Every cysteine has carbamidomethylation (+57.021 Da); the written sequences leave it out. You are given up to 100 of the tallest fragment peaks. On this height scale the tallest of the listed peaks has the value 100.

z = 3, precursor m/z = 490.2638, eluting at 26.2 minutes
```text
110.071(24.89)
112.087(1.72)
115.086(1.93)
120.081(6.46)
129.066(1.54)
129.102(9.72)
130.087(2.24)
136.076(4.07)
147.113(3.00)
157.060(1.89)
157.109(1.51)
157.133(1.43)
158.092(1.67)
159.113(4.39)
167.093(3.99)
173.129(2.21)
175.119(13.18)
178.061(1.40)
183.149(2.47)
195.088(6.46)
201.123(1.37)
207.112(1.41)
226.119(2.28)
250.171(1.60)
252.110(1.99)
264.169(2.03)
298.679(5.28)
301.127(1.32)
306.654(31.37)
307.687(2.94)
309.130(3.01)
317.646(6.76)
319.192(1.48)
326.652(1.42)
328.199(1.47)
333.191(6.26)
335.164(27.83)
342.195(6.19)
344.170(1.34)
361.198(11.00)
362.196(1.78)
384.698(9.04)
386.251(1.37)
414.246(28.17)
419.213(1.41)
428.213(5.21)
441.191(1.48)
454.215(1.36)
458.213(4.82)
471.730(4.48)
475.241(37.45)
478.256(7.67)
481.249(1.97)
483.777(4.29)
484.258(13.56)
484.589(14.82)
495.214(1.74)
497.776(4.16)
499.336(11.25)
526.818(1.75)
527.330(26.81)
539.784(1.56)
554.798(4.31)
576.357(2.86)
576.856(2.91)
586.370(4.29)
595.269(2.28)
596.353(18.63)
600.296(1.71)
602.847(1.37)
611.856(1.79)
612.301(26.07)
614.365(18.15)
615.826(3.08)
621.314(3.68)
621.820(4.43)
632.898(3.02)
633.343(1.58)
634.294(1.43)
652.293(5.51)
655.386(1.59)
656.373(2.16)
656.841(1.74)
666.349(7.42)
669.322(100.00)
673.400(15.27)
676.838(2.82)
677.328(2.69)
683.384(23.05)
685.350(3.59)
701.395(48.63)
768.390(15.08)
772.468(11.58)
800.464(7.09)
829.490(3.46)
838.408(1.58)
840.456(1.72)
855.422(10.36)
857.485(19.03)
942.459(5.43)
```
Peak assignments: 175.12 (y1 +R), 361.20 (y2 +W), 475.24 (y3 +N), 612.30 (y4 +H), 306.65 (y4^2), 669.32 (y5 +G), 335.16 (y5^2), 768.39 (y6 +V), 384.70 (y6^2), 855.42 (y7 +S), 428.21 (y7^2), 942.46 (y8 +S), 471.73 (y8^2), 600.30 (y11^2 +SGL), 656.84 (y12^2 +L), 414.25 (b4), 527.33 (b5 +L), 264.17 (b5^2), 614.37 (b6 +S), 307.69 (b6^2), 701.40 (b7 +S), 800.46 (b8 +V), 857.49 (b9 +G), 497.78 (b10^2 +H), 554.80 (b11^2 +N), 157.11 (y1-H2O), 158.09 (y1-NH3), 344.17 (y2-NH3), 458.21 (y3-NH3), 595.27 (y4-NH3), 652.29 (y5-NH3), 326.65 (y5-NH3^2), 419.21 (y7-H2O^2), 596.35 (b6-H2O), 298.68 (b6-H2O^2), 683.38 (b7-H2O), 342.20 (b7-H2O^2), 840.46 (b9-NH3), 386.25 (a4), 499.34 (a5), 586.37 (a6), 673.40 (a7), 772.47 (a8), 829.49 (a9), 484.26 (precursor-H2O^3), 484.59 (precursor-NH3^3), 167.09 (int. GH-CO), 173.13 (int. LS-CO), 195.09 (int. GH), 201.12 (int. LS), 252.11 (int. HN), 301.13 (int. NW), 309.13 (int. GHN), 495.21 (int. GHNW), 110.07 (imm H), 112.09 (imm R-NH3)
Candidates, best first:
#1 RLSGLSSVGHNWR (near certain)
Modified residues: none
Formula: C63H101N23O18
Residues the ladder does not order: S3-G4

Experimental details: Recorded for this sample: run type: standard. The peptide ions were fragmented by HCD. No biological sample was used; the peptides were synthesised.